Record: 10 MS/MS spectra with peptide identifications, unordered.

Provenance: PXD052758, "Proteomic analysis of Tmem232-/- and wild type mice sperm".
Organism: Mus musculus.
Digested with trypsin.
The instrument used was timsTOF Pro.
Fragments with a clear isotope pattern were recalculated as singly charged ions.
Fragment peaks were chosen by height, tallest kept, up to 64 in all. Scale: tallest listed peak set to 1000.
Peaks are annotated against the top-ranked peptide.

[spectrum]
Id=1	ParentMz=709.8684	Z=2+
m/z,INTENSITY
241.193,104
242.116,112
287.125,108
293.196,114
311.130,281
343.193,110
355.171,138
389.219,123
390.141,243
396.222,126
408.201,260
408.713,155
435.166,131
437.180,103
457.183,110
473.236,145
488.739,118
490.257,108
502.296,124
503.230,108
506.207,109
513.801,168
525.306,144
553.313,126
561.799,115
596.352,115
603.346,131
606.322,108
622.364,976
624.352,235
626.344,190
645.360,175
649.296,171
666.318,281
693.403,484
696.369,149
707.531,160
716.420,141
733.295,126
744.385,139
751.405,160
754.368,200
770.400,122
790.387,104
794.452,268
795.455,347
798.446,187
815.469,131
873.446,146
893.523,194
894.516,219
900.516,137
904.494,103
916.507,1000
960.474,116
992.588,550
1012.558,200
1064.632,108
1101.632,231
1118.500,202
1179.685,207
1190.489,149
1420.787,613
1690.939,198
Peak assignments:
- 490.257: y4
- 603.346: y5 +L
- 716.420: y6 +L
- 916.507: y8 +AE
- 390.141: b4
- 503.230: b5 +I
- 473.236: y4-NH3
- 1012.558: y9-NH3
What it could be: {"SC[Carbamidomethyl]AAIAELLQQSK": 0.90}
Molecular formula: C59H103N17O21S
Precursor neutral mass: 1417.722 Da
Residues whose order the peaks leave open: S1-A4, A6-E7, Q10-K13

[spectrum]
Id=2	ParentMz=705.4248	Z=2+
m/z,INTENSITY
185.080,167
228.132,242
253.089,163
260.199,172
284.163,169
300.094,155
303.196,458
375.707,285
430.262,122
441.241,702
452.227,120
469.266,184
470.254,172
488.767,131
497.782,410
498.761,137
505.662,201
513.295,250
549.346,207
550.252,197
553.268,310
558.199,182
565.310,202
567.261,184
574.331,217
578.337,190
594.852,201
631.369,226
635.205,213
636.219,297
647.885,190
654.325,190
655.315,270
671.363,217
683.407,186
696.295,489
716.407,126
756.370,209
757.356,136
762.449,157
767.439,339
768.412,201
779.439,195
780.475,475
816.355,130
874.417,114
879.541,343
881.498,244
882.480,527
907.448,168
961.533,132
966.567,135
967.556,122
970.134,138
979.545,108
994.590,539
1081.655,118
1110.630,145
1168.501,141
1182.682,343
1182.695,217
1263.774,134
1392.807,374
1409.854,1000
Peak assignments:
- 780.475: y7
- 879.541: y8 +V
- 1081.655: y10 +TT
- 1182.682: y11 +T
- 430.262: b4
- 767.439: b7 +TVH
- 881.498: b8 +N
- 441.241: b8++
- 497.782: b9++ +I
- 513.295: b5-H2O
- 375.707: b7-NH3++
- 594.852: b11-H2O++
- 1409.854: precursor
- 452.227: TVHN internal
What it could be: {"KVTTTVHNIIVGK": 0.98}
Molecular formula: C63H112N18O18
Precursor neutral mass: 1408.835 Da
Residues whose order the peaks leave open: K1-V2, I10-K13

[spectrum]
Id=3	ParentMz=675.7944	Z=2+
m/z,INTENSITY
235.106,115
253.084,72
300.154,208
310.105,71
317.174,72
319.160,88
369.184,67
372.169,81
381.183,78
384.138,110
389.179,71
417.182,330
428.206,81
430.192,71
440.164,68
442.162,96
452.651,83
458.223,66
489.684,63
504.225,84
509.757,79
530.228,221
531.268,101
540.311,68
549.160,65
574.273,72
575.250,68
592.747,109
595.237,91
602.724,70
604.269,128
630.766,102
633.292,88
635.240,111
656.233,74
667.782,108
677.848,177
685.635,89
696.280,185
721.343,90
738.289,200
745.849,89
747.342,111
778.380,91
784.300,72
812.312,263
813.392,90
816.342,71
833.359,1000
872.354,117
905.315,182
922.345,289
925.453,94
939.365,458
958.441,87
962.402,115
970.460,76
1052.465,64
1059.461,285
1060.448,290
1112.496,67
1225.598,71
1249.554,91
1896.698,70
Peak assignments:
- 833.359: y7
- 417.182: y7++
- 962.402: y8 +E
- 1059.461: y9 +P
- 530.228: y9++
- 389.179: b4
- 816.342: y7-NH3
What it could be: {"GSFPEPEESSER": 0.90}
Molecular formula: C56H83N15O24
Precursor neutral mass: 1349.574 Da
Residues whose order the peaks leave open: G1-F3, P6-R12

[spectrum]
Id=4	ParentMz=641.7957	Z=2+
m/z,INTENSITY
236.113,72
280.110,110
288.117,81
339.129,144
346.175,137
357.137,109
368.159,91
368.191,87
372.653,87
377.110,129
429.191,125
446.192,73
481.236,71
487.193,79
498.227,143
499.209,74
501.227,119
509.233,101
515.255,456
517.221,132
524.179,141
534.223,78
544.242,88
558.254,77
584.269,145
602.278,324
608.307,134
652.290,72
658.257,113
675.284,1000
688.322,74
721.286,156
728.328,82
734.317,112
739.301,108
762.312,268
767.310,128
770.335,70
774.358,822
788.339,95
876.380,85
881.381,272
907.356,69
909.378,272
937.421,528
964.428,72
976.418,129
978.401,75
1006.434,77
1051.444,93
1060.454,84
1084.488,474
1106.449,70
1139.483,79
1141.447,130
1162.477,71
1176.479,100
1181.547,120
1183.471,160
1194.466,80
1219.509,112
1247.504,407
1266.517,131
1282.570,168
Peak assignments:
- 515.255: y5
- 675.284: y6 +C[Carbamidomethyl]
- 774.358: y7 +V
- 937.421: y8 +Y
- 1084.488: y9 +F
- 1181.547: y10 +P
- 346.175: b3 +TPF
- 509.233: b4 +Y
- 608.307: b5 +V
- 1051.444: b9
- 498.227: y5-NH3
- 658.257: y6-NH3
What it could be: {"TPFYVC[Carbamidomethyl]PGEGR": 0.99}
Molecular formula: C57H83N15O17S
Precursor neutral mass: 1281.577 Da
Residues whose order the peaks leave open: P7-E9, G10-R11

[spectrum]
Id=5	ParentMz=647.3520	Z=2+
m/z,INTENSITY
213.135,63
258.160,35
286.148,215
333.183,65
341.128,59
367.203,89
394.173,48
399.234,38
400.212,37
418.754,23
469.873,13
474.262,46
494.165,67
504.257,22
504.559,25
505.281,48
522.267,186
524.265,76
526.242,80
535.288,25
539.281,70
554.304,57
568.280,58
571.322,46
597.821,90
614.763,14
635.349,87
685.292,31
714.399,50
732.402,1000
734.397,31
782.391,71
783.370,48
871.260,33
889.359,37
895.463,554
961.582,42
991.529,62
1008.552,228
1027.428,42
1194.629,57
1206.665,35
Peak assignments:
- 394.173: y3 +SC[Carbamidomethyl]K
- 522.267: y4 +K
- 635.349: y5 +I
- 732.402: y6 +P
- 895.463: y7 +Y
- 1008.552: y8 +I
- 1194.629: y9 +W
- 597.821: y9++
- 399.234: b3 +VWI
- 504.257: y4-H2O
- 991.529: y8-NH3
- 258.160: a2
What it could be: {"VWIYPIKSC[Carbamidomethyl]K": 0.99}
Molecular formula: C62H96N14O14S
Precursor neutral mass: 1292.689 Da
Residues whose order the peaks leave open: S8-K10

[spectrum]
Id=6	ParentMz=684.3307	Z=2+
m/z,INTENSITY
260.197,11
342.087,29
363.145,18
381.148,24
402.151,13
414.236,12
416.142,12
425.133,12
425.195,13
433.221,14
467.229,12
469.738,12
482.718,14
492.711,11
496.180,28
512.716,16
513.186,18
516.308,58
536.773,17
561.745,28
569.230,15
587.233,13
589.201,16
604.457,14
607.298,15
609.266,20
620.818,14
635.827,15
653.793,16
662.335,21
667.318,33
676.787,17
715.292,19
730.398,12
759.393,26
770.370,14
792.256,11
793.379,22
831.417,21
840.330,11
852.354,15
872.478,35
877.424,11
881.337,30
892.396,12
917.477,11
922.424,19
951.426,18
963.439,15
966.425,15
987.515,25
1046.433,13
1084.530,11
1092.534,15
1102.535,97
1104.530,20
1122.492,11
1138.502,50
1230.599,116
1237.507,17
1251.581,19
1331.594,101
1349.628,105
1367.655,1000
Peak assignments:
- 516.308: y4
- 759.393: y6 +QD
- 872.478: y7 +L
- 987.515: y8 +D
- 1102.535: y9 +D
- 1230.599: y10 +Q
- 381.148: b3 +HQD
- 496.180: b4 +D
- 609.266: b5 +L
- 852.354: b7 +QD
- 951.426: b8 +V
- 1084.530: y9-H2O
- 607.298: y10-NH3++
- 363.145: b3-H2O
- 1367.655: precursor
What it could be: {"HQDDLQDVIER": 0.99}
Molecular formula: C56H90N18O22
Precursor neutral mass: 1366.647 Da
Residues whose order the peaks leave open: Q6-D7, I9-R11

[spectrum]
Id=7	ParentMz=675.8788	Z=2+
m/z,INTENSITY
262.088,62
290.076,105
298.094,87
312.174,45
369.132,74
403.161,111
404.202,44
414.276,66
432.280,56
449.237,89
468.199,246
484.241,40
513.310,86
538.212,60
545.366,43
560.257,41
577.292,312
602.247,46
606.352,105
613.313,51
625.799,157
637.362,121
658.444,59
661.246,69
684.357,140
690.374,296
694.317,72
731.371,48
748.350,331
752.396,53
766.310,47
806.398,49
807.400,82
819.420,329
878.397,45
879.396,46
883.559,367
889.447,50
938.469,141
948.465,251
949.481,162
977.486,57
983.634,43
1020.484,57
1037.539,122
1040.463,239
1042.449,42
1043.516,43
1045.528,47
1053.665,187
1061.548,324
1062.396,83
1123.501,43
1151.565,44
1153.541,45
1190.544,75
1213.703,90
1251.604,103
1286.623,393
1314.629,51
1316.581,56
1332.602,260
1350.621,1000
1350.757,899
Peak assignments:
- 432.280: y4
- 545.366: y5 +I
- 658.444: y6 +L
- 883.559: y8 +PQ
- 1053.665: y10 +AV
- 1213.703: y11 +C[Carbamidomethyl]
- 298.094: b2 +HC[Carbamidomethyl]
- 369.132: b3 +A
- 468.199: b4 +V
- 806.398: b7 +PQL
- 414.276: y4-H2O
- 1350.757: precursor
What it could be: {"HC[Carbamidomethyl]AVPQLIATLK": 0.90}
Molecular formula: C60H103N17O16S
Precursor neutral mass: 1349.743 Da
Residues whose order the peaks leave open: P5-Q6, A9-K12

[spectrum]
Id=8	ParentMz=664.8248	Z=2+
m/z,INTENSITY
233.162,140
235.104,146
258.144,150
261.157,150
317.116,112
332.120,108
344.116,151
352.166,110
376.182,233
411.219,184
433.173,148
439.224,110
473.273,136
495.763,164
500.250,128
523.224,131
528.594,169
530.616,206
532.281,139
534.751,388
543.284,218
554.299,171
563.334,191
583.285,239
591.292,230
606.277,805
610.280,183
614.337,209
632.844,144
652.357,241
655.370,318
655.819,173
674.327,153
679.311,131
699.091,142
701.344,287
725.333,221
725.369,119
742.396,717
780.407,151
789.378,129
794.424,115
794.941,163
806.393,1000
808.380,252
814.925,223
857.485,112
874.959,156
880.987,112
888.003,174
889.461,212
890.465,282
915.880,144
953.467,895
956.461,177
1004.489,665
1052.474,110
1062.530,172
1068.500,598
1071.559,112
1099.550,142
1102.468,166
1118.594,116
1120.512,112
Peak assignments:
- 606.277: y4
- 806.393: y6 +SL
- 953.467: y7 +F
- 1068.500: y8 +D
- 534.751: y8++
- 591.292: y9++ +L
- 261.157: b2 +FL
- 376.182: b3 +D
- 610.280: b5 +FS
- 742.396: y6-CH4SO
- 789.378: y6-NH3
- 889.461: y7-CH4SO
- 1004.489: y8-CH4SO
- 233.162: a2
- 655.819: precursor-H2O++
What it could be: {"FLDFSLFM[Oxidation]HR": 0.99}
Molecular formula: C63H89N15O15S
Precursor neutral mass: 1327.635 Da
Residues whose order the peaks leave open: F7-R10

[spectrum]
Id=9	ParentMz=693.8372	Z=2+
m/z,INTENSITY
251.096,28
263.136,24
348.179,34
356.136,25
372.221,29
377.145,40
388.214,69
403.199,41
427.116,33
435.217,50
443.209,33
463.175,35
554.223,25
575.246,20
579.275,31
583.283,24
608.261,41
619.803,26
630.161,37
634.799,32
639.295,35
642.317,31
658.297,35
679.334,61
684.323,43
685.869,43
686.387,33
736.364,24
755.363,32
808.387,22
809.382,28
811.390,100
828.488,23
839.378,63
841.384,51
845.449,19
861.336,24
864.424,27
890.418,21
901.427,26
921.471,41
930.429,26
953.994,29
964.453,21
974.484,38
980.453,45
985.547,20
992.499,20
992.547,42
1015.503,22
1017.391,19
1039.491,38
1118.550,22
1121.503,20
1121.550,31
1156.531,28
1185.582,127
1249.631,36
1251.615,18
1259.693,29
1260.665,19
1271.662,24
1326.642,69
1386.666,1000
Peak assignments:
- 435.217: y4
- 679.334: y6 +MI
- 808.387: y7 +E
- 921.471: y8 +L
- 992.499: y9 +A
- 1121.550: y10 +E
- 1249.631: y11 +Q
- 839.378: b7
- 1039.491: b9 +IS
- 974.484: y9-H2O
- 1386.666: precursor
What it could be: {"HQEALEMISNSK": 0.90}
Molecular formula: C57H95N17O21S
Precursor neutral mass: 1385.660 Da
Residues whose order the peaks leave open: N10-K12

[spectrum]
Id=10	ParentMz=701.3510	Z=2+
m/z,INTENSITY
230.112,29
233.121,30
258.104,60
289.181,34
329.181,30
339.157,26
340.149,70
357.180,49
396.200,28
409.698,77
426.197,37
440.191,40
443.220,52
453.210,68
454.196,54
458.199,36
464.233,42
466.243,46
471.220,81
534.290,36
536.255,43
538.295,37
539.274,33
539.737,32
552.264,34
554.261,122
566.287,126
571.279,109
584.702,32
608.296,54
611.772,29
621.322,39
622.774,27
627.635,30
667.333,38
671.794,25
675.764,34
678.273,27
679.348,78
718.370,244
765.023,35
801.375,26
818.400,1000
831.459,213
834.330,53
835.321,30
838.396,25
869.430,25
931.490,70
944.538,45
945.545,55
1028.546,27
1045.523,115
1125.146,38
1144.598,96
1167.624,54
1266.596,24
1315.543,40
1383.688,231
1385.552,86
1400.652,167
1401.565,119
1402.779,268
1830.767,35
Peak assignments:
- 818.400: y8
- 409.698: y8++
- 931.490: y9 +I
- 466.243: y9++
- 1045.523: y10 +N
- 1144.598: y11 +V
- 258.104: b2 +QE
- 357.180: b3 +V
- 471.220: b4 +N
- 801.375: y8-NH3
- 340.149: b3-NH3
- 453.210: b4-H2O
- 454.196: b4-NH3
- 566.287: b5-H2O
- 230.112: a2
- 329.181: a3
What it could be: {"QEVNIPAGETSTR": 0.90}
Molecular formula: C57H96N18O23
Precursor neutral mass: 1400.687 Da
Residues whose order the peaks leave open: Q1-E2, P6-R13